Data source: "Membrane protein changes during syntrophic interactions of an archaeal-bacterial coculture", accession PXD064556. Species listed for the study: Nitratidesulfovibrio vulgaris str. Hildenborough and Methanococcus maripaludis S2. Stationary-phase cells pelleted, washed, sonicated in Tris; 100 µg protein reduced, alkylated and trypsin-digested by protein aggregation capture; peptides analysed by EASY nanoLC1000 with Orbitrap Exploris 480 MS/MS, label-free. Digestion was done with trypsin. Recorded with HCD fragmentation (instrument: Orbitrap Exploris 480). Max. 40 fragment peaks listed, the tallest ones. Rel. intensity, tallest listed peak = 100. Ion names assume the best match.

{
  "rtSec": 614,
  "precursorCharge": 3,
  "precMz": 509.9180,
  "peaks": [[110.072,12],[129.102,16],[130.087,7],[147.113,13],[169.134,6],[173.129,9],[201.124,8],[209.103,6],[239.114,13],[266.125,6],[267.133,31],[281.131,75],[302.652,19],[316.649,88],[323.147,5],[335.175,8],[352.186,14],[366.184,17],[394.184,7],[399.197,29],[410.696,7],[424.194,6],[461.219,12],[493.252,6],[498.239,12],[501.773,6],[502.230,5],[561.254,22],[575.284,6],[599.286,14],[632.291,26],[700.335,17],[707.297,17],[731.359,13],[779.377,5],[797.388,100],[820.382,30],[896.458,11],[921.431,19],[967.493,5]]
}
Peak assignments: 147.113 = y1; 335.175 = y3; 498.239 = y4; 599.286 = y5; 700.335 = y6; 797.388 = y7; 399.197 = y7^2+; 896.458 = y8; 967.493 = y9; 239.114 = b2; 424.194 = b4; 561.254 = b5; 281.131 = b5^2+; 632.291 = b6; 316.649 = b6^2+; 731.359 = b7; 366.184 = b7^2+; 129.102 = y1-H2O; 130.087 = y1-NH3; 779.377 = y7-H2O; 209.103 = internal HA; 266.125 = internal QH; 323.147 = internal HGQ; 394.184 = internal GQHA; 110.072 = immonium H
Hits:
* THGQHAVPTTYGMK (confidence 0.99)
Formula: C66H102N20O20S
Matched intensity: 73%
Cleavages seen: 10 of 13
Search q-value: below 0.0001
Taxon: Methanococcus maripaludis
Measured neutral mass: 1526.732 Da
Residues the ladder does not order: T1-H2, G3-Q4, G12-M13